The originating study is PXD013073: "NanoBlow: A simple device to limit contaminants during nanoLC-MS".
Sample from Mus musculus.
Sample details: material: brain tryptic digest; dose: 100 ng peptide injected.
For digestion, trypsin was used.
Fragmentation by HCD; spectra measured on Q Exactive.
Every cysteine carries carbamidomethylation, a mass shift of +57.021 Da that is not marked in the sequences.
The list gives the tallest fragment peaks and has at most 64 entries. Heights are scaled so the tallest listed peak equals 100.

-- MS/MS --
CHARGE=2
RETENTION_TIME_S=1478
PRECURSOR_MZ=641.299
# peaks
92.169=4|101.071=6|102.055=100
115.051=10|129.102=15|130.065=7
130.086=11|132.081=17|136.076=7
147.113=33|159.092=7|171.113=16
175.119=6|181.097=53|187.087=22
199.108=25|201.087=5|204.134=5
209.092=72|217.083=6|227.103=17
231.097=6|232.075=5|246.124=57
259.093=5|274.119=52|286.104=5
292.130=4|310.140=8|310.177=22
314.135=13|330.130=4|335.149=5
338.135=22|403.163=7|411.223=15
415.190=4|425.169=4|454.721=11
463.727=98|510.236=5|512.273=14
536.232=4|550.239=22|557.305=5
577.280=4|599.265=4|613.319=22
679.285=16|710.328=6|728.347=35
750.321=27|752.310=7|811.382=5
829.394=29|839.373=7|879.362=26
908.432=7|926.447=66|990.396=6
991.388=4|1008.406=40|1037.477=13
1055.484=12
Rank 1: EPEPTDTTTYK
Assignment confidence: confident, 99%
Modified residues: none
Elemental formula: C55H84N12O23
Monoisotopic mass: 1280.5772 Da
Intensity explained: 58%
Bonds covered: 9 of 10
Protein match: NADH dehydrogenase [ubiquinone] flavoprotein 3, mitochondrial (Ndufv3, Q8BK30)
Protein's organism: Mus musculus
Precursor neutral mass: 1280.583 Da
Stretches of unproven order: E1-P2
Peak annotations: 147.113 [y1], 310.177 [y2], 411.223 [y3], 512.273 [y4], 613.319 [y5], 728.347 [y6], 829.394 [y7], 926.447 [y8], 463.727 [y8²⁺], 1055.484 [y9], 227.103 [b2], 129.102 [y1-H2O], 130.086 [y1-NH3], 811.382 [y7-H2O], 908.432 [y8-H2O], 454.721 [y8-H2O²⁺], 1037.477 [y9-H2O], 209.092 [b2-H2O], 338.135 [b3-H2O], 536.232 [b5-H2O], 752.310 [b7-H2O], 102.055 [a1], 199.108 [a2], 217.083 [internal-TD], 314.135 [internal-PTD], 136.076 [immonium Y]
Looks chimeric with: SWEEAESQCR (2+, m/z 641.26): 175.119 [y1], 274.119 [b2], 335.149 [y2], 403.163 [b3], 550.239 [y4], 679.285 [y5], 750.321 [y6], 879.362 [y7], 1008.406 [y8]